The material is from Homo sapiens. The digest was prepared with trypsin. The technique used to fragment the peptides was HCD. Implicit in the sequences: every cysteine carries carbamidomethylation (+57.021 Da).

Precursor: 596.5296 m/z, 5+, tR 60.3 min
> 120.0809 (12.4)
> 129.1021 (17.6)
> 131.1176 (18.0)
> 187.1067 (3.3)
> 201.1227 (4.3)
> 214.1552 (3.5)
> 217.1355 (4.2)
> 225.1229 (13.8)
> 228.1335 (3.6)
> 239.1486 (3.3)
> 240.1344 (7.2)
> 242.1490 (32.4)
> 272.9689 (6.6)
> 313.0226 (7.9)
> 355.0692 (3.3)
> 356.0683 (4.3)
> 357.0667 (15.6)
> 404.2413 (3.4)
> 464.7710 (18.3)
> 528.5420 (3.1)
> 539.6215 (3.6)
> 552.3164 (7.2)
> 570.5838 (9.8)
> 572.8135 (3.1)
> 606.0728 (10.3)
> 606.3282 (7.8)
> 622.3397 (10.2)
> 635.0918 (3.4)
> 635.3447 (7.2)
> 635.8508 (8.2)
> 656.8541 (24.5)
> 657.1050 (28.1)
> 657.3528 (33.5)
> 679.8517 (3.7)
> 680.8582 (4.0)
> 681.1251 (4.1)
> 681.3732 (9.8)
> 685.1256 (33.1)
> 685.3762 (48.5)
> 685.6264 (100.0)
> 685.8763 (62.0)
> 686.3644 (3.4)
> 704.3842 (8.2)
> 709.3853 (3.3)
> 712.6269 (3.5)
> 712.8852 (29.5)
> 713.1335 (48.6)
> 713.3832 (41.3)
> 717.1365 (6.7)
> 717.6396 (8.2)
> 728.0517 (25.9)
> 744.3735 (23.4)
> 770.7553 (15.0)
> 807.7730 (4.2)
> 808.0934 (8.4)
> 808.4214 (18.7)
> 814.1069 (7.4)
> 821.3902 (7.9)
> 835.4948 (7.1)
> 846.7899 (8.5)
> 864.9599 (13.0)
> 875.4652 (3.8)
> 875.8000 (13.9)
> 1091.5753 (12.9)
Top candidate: LQLSVQKPEQVIKEDVSELRNELQR
Conf.: 90%
Formula: C128H220N38O43; Error: -2.7 ppm; Share of listed intensity explained: 21%; Cleavages seen: 10 of 24; Protein: Mediator of RNA polymerase II transcription subunit 28 (MED28, Q9H204); Protein positions: 100-124; Order taken from the database: L1-Q2, S4-Q6, P8-V11, V16-E18, L19-R25
Fragment matches: 214.1552 a(2) | 225.1229 b(2)-NH3 | 242.1490 b(2) | 464.7710 y(7)++ | 622.3397 y(10)++ | 679.8517 y(11)++ | 728.0517 y(18)+++ | 744.3735 y(12)++ | 770.7553 y(19)+++ | 808.4214 y(13)++ | 864.9599 y(14)++ | 875.4652 y(22)+++ | 1091.5753 y(18)++